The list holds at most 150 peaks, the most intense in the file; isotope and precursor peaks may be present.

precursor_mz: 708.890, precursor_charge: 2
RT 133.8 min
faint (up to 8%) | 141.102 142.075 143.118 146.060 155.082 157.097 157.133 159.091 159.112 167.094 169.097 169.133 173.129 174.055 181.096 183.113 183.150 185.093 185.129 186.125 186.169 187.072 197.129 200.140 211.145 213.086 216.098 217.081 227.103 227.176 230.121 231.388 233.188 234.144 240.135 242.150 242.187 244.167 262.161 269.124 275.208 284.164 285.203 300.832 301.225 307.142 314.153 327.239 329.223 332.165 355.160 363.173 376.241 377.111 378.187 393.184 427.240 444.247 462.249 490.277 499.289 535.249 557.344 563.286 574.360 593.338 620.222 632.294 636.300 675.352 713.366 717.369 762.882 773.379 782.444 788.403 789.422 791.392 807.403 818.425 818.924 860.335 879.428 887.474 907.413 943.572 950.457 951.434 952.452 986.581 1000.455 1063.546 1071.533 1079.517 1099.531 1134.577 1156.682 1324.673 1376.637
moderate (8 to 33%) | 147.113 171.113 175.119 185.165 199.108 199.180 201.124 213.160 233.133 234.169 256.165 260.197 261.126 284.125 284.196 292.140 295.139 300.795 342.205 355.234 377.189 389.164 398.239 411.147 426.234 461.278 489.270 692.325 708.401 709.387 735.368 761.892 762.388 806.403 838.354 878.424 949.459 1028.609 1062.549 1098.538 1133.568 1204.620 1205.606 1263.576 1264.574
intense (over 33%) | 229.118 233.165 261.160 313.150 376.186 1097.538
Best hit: LVAALASVPALPGES with a sodium ion in place of a proton (+21.982 Da) (unlocalised)
Est. probability: 90%
Precursor neutral mass: 1415.765 Da
Assigned peaks: 411.15 y4, 692.33 y7, 791.39 y8, 878.42 y9, 949.46 y10, 1062.55 y11, 1133.57 y12, 1204.62 y13, 213.16 b2, 284.20 b3, 355.23 b4, 773.38 y8-H2O, 185.17 a2, 327.24 a4, 186.17 a2 isotope, 879.43 y9 isotope, 950.46 y10 isotope, 1063.55 y11 isotope, 1134.58 y12 isotope

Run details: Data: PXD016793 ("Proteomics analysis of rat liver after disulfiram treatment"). The sample derives from Rattus norvegicus. Experimental condition: strain: Sprague-Dawley; material: liver; treatment: disulfiram; dose: 100 mg/kg body weight; medium: standard diet; time: 12 weeks. Peptides were produced with trypsin as the protease. Precursors were fragmented using HCD; instrument: Q Exactive.